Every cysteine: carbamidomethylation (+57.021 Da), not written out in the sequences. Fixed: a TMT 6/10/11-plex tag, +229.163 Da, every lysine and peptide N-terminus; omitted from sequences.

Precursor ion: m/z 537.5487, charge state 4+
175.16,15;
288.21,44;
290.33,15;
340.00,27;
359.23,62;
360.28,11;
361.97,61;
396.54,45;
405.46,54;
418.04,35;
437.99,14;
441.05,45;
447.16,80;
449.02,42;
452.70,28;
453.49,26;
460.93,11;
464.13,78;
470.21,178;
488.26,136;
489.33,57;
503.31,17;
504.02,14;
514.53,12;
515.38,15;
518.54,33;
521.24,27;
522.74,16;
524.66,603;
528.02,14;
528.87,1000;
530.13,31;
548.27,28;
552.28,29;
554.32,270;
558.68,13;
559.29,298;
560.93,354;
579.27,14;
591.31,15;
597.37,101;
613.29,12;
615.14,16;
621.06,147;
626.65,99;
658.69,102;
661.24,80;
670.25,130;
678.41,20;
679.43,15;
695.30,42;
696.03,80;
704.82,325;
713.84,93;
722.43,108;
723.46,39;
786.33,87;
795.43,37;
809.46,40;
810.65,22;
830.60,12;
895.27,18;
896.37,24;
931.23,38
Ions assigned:
288.21 → y2
359.23 → y3
488.26 → y4
559.29 → y5
722.43 → y6
809.46 → y7
896.37 → y8
449.02 → y8(2+)
560.93 → b8(2+)
626.65 → b9(2+)
713.84 → b11(2+)
470.21 → y4-H2O
786.33 → b12-H2O(2+) or b12-NH3(2+)
360.28 → y3+i
489.33 → y4+i
723.46 → y6+i
810.65 → y7+i
Sequences that fit:
* HVLVILTDMSSYAEALR, secure
Modifications: only the fixed ones
Elemental formula: C93[13C]4H160N23[15N]O28S
Error: -0.1 ppm
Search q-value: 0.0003
Neutral mass: 2146.166 Da
Order taken from the database: H1-D8, L16-R17

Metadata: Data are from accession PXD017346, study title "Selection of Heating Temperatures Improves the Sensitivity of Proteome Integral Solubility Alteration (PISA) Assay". Material from Homo sapiens was analysed. The study evaluates how the choice of heating temperatures affects the sensitivity of the proteome integral solubility alteration (PISA) thermal shift assay. Human cell line lysate was treated with a ligand (here 10 mM NAD) or control, heated at selected temperatures (52 and 54 °C), and the soluble fractions were compared by TMT-based quantitative proteomics. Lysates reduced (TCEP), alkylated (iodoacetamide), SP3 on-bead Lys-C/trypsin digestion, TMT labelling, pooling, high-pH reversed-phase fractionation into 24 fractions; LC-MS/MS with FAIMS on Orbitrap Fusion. Sample details: material: cell line lysate. The proteins were cleaved with trypsin. Run on Orbitrap Fusion, fragmented with CID. Fragment masses are of low resolution, good to about 0.5 m/z.